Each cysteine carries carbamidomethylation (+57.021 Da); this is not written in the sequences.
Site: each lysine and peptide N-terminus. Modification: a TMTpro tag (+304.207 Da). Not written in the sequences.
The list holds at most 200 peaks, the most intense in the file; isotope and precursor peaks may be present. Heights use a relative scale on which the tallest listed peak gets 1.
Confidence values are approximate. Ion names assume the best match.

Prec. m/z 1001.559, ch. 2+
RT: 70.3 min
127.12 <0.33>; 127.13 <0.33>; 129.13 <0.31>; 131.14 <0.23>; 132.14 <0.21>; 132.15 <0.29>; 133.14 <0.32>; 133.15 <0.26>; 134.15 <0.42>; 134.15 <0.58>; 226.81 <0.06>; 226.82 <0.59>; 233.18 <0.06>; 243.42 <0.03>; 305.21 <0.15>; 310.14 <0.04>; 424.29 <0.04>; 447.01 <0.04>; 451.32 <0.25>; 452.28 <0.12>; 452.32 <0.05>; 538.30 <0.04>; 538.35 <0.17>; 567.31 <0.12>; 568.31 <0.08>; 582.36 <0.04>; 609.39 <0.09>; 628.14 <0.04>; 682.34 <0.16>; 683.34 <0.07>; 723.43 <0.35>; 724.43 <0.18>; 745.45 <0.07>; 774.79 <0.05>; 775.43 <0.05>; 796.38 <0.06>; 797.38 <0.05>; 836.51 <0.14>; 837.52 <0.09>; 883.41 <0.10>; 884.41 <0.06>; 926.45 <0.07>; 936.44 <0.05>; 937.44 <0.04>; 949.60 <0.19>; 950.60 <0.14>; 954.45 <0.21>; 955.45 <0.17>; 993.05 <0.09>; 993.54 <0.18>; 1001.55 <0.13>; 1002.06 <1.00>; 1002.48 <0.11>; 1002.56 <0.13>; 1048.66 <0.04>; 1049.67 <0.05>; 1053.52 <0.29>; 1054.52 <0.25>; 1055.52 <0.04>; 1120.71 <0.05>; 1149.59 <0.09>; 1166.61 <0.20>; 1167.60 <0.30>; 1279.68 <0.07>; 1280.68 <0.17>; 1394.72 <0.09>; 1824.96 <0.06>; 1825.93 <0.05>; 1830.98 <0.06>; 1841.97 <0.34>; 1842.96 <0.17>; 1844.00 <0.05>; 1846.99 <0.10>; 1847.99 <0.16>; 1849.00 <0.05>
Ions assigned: 451.32 y1 +K, 538.35 y2 +S, 609.39 y3 +A, 723.43 y4 +N, 836.51 y5 +I, 949.60 y6 +L, 1048.66 y7 +V, 452.28 b1 +F, 567.31 b2 +D, 682.34 b3 +D, 796.38 b4 +N, 883.41 b5 +S, 954.45 b6 +A, 1053.52 b7 +V, 1166.61 b8 +L, 1279.68 b9 +I, 936.44 b6-H2O, 1149.59 b8-NH3, 424.29 a1, 926.45 a6, 993.05 prec-NH3++, 1001.55 prec++, 305.21 whole tag, 127.12 tag reporter, 127.13 tag reporter, 129.13 tag reporter, 131.14 tag reporter, 132.14 tag reporter, 132.15 tag reporter, 133.14 tag reporter, 133.15 tag reporter, 134.15 tag reporter, 134.15 tag reporter, 452.32 y1 M+1, 568.31 b2 M+1, 683.34 b3 M+1, 724.43 y4 M+1, 797.38 b4 M+1, 837.52 y5 M+1, 884.41 b5 M+1, 950.60 y6 M+1, 955.45 b6 M+1
Possible peptides:
#1 FDDNSAVLINASK	0.99
Modified residues: only the fixed ones | Formula: C76[13C]14H146N18[15N]4O28 | Theoretical neutral mass: 2001.1028 Da | Matched intensity: 62% | Backbone bonds with an ion: 12 of 12 | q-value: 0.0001 | Protein match: Large ribosomal subunit protein uL14 (rplN, Q6MJ24) | Protein positions: 79-91 | Taxon: Bdellovibrio bacteriovorus | Measured neutral mass: 2001.103 Da

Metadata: The biological source of the sample is Bdellovibrio bacteriovorus HD100. Sample conditions: strain: HD100 and K-12 MG1655; material: cell pellet; genotype: wild type; medium: Ca/HEPES buffer. Cleavage enzyme: trypsin. For these measurements the instrument was Orbitrap Fusion Lumos.